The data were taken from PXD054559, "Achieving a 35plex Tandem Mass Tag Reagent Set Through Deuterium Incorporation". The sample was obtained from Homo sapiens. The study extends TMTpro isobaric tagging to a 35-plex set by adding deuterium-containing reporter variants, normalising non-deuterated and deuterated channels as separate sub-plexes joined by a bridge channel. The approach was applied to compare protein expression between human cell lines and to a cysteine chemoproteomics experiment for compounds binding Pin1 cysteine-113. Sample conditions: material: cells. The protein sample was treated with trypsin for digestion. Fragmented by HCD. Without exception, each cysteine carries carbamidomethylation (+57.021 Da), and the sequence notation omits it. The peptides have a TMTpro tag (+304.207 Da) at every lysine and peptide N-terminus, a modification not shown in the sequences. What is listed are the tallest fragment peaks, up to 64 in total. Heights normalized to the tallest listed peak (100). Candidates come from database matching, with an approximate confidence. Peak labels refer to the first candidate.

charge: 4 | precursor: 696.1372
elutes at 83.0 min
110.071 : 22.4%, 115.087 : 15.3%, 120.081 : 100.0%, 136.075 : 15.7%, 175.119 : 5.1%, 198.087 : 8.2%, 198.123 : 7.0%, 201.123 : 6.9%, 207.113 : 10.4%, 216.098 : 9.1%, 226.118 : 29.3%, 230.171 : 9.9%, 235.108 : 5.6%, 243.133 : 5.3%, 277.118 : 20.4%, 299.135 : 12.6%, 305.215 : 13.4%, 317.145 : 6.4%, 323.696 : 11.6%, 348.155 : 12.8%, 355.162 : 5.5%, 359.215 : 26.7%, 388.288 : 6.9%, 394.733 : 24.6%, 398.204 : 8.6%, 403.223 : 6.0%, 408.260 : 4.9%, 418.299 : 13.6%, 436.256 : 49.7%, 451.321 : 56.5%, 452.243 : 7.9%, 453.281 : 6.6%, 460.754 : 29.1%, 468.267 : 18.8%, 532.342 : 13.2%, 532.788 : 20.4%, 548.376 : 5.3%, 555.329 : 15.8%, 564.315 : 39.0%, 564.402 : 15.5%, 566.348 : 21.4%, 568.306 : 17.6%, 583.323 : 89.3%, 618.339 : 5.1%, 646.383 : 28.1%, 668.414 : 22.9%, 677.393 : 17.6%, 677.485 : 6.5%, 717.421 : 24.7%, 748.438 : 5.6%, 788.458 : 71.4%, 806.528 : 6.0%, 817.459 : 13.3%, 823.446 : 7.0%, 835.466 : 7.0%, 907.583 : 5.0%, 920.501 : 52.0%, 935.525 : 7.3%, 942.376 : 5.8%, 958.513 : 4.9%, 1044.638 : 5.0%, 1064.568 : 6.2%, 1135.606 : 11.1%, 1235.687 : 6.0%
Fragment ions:
120.081,immonium F
299.135,int. TNT-H2O
305.215,whole tag
317.145,int. TNT
348.155,int. AFE
355.162,int. PQE
403.223,y(4)-H2O 2+
418.299,b(1)
451.321,y(1)
452.243,y(5)-NH3 2+
460.754,y(5) 2+
532.342,b(2)
566.348,y(2)
646.383,b(3)
717.421,b(4)
788.458,b(5)
823.446,y(4)
920.501,y(5)
935.525,b(6)
1064.568,b(7)
1135.606,b(8)
Top candidate: INNAAFEAVVVTNTIPQEDK [almost certain, 99%]
Modified residues: only the fixed ones | Source protein: Ribose-phosphate pyrophosphokinase 2 (PRPS2, P11908) | Residues: 261-280 | Taxon: Homo sapiens | Order taken from the database: V9-I15, Q17-E18